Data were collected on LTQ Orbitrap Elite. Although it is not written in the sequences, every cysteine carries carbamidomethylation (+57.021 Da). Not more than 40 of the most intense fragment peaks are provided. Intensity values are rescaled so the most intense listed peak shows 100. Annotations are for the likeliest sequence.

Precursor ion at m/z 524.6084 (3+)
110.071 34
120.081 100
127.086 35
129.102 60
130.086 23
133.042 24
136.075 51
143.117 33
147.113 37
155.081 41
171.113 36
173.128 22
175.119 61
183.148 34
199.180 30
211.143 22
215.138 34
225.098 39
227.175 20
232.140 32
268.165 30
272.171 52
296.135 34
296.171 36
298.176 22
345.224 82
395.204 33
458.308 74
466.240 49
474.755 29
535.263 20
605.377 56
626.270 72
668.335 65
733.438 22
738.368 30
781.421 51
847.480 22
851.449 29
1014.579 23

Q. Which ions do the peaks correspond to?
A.
| m/z | ion |
|---|---|
| 175.119 | y1 +R |
| 232.140 | y2 +G |
| 345.224 | y3 +I |
| 458.308 | y4 +I |
| 605.377 | y5 +F |
| 733.438 | y6 +Q |
| 847.480 | y7 +N |
| 225.098 | b2 +SH |
| 296.135 | b3 +A |
| 395.204 | b4 +V |
| 466.240 | b5 +A |
| 626.270 | b6 +C |
| 143.117 | internal AV-28 |
| 171.113 | internal AV |
| 199.180 | internal II-28 |
| 227.175 | internal II |
| 110.071 | imm H |
| 120.081 | imm F |
| 133.042 | imm C(cam) |

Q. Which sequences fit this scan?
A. SHAVACVNQFIIGR
Confidence: 99%